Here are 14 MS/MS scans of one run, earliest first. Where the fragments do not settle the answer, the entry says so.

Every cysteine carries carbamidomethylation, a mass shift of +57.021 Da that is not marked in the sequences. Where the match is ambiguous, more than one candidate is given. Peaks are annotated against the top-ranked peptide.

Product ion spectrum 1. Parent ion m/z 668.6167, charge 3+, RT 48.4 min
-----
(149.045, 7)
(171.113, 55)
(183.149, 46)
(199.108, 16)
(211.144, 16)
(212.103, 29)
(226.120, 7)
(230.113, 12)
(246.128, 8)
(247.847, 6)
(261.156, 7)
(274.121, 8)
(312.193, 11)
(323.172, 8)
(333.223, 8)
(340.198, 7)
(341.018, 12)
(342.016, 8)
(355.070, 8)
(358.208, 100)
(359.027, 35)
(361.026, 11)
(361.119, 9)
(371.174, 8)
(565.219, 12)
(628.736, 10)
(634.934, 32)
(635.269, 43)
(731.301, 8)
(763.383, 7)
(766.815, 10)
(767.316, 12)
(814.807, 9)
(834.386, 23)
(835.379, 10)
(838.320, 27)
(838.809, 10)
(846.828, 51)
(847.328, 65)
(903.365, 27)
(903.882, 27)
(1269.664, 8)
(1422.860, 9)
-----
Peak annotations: no assignments
What it could be: no confident match
Observed mass: 2002.828 Da

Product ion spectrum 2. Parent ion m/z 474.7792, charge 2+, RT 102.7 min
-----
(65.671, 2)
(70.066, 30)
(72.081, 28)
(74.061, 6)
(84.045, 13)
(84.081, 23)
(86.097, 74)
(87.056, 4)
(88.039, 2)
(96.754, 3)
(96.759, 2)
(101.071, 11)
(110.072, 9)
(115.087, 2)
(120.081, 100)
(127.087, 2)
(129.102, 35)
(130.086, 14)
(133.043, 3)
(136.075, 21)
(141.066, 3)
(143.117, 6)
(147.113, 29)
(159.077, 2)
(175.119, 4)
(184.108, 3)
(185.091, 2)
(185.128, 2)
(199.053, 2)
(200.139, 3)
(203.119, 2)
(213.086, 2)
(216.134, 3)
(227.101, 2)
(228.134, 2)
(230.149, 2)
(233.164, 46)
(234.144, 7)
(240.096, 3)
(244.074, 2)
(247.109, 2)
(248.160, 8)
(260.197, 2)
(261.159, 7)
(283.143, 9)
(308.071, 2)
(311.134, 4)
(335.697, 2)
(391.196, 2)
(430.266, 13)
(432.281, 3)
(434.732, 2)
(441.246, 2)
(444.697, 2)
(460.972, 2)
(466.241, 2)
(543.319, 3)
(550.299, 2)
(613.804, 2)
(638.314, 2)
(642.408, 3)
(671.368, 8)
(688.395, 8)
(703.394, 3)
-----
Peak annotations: no assignments
What it could be: no reliable match
Observed mass: 947.544 Da

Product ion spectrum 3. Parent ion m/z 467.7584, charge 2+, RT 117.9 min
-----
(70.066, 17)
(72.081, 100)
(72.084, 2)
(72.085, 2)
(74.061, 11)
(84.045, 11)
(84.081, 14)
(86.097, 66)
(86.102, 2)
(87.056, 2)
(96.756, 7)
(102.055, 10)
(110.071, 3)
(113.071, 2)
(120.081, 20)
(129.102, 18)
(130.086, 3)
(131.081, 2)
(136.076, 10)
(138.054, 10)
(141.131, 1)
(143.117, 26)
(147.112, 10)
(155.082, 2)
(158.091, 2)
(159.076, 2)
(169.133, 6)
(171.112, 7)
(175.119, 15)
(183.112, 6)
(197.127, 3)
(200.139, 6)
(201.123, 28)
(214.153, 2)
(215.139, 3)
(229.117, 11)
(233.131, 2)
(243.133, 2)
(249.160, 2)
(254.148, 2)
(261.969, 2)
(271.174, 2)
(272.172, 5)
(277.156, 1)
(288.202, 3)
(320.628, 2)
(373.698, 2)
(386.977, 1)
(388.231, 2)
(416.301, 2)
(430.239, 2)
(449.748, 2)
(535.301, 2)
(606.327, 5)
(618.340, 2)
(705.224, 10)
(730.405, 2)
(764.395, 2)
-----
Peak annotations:
175.119 y1
388.231 y3
535.301 y4
606.327 y5
764.395 y7
171.112 b2
158.091 y1-NH3
373.698 y7-H2O++
430.239 y8-H2O++
143.117 a2
200.139 a3
131.081 int. GT-CO
159.076 int. GT
72.081 imm. V
74.061 imm. T
86.097 imm. L/I
87.056 imm. N
120.081 imm. F
What it could be:
1) GLGTAFVNR 50%
Observed mass: 933.502 Da

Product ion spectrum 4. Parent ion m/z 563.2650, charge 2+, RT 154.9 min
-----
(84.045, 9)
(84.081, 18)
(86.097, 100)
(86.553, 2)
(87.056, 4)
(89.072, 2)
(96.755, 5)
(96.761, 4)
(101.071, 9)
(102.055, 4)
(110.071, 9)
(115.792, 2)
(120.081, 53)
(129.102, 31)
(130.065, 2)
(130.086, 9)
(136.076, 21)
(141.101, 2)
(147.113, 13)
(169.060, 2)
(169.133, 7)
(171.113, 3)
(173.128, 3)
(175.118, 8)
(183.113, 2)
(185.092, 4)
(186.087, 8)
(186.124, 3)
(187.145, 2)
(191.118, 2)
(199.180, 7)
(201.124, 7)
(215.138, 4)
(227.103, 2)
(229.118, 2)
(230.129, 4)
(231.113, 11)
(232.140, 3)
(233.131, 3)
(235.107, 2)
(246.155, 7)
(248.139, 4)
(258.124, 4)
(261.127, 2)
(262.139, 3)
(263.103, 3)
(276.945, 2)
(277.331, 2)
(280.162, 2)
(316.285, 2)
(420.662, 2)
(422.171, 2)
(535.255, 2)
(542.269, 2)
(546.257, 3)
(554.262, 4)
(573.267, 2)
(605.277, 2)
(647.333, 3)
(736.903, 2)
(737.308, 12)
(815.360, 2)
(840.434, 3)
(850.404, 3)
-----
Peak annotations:
147.113 y1
262.139 y2
422.171 y3
535.255 y4
737.308 y6
850.404 y7
129.102 y1-H2O
130.086 y1-NH3
258.124 b2-H2O
573.267 b5-H2O
101.071 a1
248.139 a2
554.262 prec-H2O++
173.128 int. LS-CO
183.113 int. LS-H2O
201.124 int. LS
229.118 int. DL
84.045 imm. Q-NH3
84.081 imm. K-NH3
86.097 imm. L/I
120.081 imm. F
What it could be:
1) QFLSDLCDK 90%
PTMs: only the fixed ones; Calculated mass: 1124.5172 Da; Intensity explained: 63%; Observed mass: 1124.515 Da

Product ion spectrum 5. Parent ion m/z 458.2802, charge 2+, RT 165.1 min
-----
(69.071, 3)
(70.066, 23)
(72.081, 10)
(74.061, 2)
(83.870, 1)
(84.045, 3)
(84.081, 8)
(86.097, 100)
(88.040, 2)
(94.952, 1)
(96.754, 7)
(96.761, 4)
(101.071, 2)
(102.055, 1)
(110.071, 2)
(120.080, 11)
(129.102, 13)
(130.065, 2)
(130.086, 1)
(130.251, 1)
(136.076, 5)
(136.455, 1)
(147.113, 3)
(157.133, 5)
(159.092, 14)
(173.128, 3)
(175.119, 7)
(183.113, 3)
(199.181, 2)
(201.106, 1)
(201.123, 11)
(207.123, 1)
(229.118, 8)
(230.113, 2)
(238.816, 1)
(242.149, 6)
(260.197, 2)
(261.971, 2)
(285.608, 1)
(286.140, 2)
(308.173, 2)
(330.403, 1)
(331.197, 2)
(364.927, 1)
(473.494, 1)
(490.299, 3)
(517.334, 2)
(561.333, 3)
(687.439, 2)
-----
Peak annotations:
147.113 y1
260.197 y2
517.334 y5
687.439 y7
229.118 b2
286.140 b3
129.102 y1-H2O
130.086 y1-NH3
201.123 a2
242.149 int. GIA
72.081 imm. V
84.081 imm. K-NH3
86.097 imm. L/I
88.040 imm. D
What it could be:
1) IDGIASVIK 60%
Observed mass: 914.546 Da

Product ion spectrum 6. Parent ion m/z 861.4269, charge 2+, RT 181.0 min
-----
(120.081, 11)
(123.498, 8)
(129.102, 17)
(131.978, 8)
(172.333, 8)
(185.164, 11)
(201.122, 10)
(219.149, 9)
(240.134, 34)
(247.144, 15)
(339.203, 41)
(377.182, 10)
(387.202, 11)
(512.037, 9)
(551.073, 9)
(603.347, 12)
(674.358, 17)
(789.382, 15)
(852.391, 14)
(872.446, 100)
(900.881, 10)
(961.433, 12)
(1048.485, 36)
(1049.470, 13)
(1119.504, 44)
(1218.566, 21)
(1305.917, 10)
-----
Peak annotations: no assignments
What it could be: unknown
Observed mass: 1720.839 Da

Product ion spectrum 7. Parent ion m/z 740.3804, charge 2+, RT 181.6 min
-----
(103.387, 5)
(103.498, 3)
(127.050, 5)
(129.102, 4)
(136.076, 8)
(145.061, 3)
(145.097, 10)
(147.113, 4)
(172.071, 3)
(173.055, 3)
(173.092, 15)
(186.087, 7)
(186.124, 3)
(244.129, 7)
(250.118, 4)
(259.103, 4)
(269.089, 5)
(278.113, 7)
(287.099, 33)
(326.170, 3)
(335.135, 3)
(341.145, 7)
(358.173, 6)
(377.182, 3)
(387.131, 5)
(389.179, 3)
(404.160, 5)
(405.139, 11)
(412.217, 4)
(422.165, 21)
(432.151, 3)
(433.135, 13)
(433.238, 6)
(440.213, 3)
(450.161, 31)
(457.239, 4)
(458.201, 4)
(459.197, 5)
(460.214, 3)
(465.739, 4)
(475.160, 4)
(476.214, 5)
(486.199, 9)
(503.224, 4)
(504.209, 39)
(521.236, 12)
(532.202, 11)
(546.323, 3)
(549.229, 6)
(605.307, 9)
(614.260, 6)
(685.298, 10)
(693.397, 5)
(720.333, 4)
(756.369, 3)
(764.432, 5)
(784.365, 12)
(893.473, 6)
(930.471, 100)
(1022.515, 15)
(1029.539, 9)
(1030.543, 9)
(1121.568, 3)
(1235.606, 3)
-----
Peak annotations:
147.113 y1
433.238 y4
546.323 y5
693.397 y6
764.432 y7
893.473 y8
1022.515 y9
1121.568 y10
1235.606 y11
173.092 b2
244.129 b3
358.173 b4
457.239 b5
129.102 y1-H2O
341.145 b4-NH3
440.213 b5-NH3
145.097 a2
What it could be:
1) TAANVEEAFINTAK picked at isotope +1 90%
PTMs: none; Calculated mass: 1477.7413 Da; Intensity explained: 18%; Observed mass: 1478.746 Da (M+1 peak)

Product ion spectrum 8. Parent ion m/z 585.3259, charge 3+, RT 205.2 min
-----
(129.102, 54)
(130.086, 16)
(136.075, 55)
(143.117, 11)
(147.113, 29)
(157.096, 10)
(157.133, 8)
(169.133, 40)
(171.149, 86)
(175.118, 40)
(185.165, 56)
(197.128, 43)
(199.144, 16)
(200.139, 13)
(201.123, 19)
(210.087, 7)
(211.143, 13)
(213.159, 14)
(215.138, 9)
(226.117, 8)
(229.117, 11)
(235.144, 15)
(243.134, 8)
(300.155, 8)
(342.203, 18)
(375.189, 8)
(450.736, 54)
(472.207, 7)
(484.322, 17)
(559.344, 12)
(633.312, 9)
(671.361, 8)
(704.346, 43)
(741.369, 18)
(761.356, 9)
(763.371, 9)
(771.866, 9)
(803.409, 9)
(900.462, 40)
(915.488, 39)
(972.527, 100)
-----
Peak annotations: no assignments
What it could be: no peptide assigned
Observed mass: 1752.956 Da

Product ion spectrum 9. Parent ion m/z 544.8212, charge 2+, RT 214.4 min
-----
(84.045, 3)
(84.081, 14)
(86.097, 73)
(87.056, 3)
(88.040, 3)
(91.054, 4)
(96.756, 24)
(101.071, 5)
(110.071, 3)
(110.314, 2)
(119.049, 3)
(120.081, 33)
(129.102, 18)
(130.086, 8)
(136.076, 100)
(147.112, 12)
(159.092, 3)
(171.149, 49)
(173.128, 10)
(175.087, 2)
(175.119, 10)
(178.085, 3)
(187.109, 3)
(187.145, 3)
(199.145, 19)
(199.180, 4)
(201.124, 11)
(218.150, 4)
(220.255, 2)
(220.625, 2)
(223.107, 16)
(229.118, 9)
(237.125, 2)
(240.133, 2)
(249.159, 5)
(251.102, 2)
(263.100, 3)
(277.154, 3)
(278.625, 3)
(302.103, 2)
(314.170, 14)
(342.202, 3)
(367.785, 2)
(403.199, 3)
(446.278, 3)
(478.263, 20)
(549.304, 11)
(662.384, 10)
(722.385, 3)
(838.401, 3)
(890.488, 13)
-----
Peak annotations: no assignments
What it could be: no reliable match
Observed mass: 1087.628 Da

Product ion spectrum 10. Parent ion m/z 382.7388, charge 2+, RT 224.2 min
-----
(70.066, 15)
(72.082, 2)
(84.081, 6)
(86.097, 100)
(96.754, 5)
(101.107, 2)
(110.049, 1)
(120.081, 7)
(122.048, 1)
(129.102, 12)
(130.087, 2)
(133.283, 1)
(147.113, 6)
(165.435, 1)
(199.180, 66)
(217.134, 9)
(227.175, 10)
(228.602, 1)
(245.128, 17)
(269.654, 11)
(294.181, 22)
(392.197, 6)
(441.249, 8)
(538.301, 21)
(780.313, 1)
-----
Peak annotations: no assignments
What it could be: not identified
Observed mass: 763.463 Da

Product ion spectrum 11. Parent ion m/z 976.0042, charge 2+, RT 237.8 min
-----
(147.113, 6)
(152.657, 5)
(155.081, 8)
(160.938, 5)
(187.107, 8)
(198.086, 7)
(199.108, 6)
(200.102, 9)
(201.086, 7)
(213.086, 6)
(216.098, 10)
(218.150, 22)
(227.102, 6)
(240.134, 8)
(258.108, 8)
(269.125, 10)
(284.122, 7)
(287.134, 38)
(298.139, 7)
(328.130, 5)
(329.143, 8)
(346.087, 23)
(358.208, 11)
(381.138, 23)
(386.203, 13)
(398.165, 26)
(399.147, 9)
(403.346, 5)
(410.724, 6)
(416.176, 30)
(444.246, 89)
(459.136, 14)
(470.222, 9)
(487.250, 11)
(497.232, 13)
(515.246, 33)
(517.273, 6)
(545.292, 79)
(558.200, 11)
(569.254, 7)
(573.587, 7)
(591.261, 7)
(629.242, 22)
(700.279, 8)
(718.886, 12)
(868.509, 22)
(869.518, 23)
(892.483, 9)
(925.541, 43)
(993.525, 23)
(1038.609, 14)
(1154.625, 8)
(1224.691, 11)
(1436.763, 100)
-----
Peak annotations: no assignments
What it could be: unknown
Observed mass: 1949.994 Da

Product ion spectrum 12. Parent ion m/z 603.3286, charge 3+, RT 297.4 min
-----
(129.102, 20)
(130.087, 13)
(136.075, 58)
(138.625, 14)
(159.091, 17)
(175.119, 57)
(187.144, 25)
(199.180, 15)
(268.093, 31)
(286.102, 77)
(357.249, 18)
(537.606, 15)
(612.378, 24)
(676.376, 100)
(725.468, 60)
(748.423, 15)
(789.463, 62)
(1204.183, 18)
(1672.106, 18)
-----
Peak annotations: no assignments
What it could be: no peptide assigned
Observed mass: 1806.964 Da

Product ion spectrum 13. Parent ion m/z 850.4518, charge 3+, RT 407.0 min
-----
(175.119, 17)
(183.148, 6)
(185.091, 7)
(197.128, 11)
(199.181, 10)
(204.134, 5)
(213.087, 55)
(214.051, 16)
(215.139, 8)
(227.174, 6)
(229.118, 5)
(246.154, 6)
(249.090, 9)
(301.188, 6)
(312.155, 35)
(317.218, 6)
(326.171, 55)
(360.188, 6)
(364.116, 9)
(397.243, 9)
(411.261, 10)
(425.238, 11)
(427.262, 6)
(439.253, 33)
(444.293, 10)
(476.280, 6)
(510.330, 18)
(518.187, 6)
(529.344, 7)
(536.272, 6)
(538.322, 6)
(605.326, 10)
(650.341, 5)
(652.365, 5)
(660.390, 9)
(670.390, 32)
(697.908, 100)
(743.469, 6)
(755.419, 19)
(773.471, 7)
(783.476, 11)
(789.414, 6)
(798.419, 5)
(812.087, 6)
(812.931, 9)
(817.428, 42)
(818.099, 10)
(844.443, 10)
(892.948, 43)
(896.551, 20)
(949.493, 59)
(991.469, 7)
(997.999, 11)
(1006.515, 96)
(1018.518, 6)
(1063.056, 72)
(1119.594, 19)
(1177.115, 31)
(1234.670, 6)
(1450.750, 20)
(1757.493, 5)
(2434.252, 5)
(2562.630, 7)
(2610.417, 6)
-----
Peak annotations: no assignments
What it could be: unassigned
Observed mass: 2548.334 Da

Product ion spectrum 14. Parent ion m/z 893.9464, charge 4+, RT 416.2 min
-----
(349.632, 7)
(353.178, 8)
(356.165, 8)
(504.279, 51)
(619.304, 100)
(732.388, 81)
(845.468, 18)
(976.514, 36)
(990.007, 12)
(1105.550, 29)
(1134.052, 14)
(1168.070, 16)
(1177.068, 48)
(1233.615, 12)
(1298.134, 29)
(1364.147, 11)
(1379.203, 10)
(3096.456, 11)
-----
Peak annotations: no assignments
What it could be: unidentified
Observed mass: 3571.756 Da

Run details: The sample is from Trichoplax sp. H2. FASP digestion of pooled Trichoplax (10 or 30 animals), 0.8-3 ug peptide, nanoLC 75 cm C18 column with 460 min gradient, Q Exactive Plus. The sample: material: whole animals. Digestion of the proteins employed trypsin. Method used for fragmentation: HCD.